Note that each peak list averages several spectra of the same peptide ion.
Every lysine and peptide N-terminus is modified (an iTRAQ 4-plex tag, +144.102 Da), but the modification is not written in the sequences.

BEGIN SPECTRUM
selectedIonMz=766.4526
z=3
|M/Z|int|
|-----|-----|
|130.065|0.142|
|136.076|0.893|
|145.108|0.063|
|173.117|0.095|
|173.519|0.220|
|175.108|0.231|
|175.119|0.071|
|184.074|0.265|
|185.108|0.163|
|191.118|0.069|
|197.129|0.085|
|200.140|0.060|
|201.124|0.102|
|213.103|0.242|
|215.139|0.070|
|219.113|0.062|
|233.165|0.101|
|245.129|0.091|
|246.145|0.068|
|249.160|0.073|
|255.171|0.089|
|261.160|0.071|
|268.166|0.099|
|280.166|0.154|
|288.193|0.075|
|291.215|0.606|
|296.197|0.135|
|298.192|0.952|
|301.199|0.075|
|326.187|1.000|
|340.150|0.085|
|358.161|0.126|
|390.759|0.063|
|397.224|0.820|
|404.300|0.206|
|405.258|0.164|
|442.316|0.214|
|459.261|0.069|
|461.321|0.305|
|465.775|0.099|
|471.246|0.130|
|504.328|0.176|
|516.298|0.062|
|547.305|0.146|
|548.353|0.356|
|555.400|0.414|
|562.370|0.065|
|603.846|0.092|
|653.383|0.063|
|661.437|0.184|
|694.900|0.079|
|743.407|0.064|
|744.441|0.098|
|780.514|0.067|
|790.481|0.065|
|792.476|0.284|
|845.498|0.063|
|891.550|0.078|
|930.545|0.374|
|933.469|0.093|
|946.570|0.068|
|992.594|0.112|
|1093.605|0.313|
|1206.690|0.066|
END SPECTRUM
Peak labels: 136.076 -> Imm-Y | 145.108 -> intact tag | 291.215 -> y1 | 404.300 -> y2 | 442.316 -> b3 | 461.321 -> y3 | 548.353 -> y4 | 555.400 -> b4 | 661.437 -> y5 | 792.476 -> y6 | 891.550 -> y7 | 930.545 -> b7 | 992.594 -> y8 | 1093.605 -> b8 | 1206.690 -> b9
Sequence: ALLLPDYYLVTVMLSGIK
Assignment confidence: 99%
Modifications: only the fixed ones | Molecular formula: C104[13C]6H181N21[15N]2O27S | Calculated monoisotopic mass: 2296.3360 Da | Matched intensity: 37% | Cleavages seen: 13 of 17 | Residues whose order the peaks leave open: A1-L3, P5-Y7

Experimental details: The origin of the sample is Plasmodium falciparum. Dissociation method: HCD.